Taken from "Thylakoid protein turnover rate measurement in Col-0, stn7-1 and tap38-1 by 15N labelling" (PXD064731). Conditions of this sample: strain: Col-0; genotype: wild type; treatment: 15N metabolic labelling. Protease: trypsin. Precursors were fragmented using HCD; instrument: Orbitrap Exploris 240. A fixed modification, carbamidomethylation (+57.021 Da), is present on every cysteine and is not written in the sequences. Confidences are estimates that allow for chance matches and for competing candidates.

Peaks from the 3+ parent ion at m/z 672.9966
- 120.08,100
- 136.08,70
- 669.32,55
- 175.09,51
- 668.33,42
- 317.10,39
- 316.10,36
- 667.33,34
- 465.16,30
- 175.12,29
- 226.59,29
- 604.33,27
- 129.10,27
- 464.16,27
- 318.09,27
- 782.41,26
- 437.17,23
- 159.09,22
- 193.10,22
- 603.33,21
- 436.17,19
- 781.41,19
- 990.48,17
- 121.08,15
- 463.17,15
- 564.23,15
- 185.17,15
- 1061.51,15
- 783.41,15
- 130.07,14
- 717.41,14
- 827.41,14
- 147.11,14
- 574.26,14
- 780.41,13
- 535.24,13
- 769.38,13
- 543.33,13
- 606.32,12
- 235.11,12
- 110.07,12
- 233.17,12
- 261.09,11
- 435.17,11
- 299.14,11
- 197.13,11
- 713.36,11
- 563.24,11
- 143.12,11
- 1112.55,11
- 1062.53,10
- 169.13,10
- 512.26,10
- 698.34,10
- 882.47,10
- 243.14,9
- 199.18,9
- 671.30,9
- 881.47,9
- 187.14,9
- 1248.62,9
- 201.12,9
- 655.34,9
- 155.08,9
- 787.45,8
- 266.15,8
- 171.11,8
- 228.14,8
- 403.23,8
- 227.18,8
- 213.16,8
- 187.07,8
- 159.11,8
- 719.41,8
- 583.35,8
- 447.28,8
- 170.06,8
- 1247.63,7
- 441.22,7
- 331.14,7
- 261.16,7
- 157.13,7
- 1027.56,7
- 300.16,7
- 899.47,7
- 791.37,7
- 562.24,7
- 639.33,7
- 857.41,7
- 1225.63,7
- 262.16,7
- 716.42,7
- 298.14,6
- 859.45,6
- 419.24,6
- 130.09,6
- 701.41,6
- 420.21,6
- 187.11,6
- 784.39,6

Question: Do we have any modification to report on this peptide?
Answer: Nope.

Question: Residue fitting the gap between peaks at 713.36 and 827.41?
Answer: The step is 114.05; asparagine (N) has residue mass 114.04 and matches it.

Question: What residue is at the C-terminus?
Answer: It is arginine (R).

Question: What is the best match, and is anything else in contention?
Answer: MEVDVPVSVAYNFYLDR (confident, 99%)

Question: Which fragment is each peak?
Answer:
120.08,immonium F
136.08,immonium Y
667.33,precursor-NH3+++
175.12,y1
990.48,y7
1061.51,y8
827.41,y6
574.26,b5
261.09,b2
713.36,y5
671.30,b6
403.23,y3
1247.63,y10
857.41,b8

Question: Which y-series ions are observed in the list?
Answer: y1, y3, y5, y6, y7, y8 and y10.

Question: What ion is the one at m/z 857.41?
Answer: m/z 857.41 is identified as b8, representing the first 8 residues (MEVDVPVS), charge 1+.

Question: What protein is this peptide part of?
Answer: Polyketide cyclase/dehydrase and lipid transport superfamily protein (At1g02475, Q94K52), residues 83 to 99; number of other genes with the same peptide: 3.

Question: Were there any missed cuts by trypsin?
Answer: None.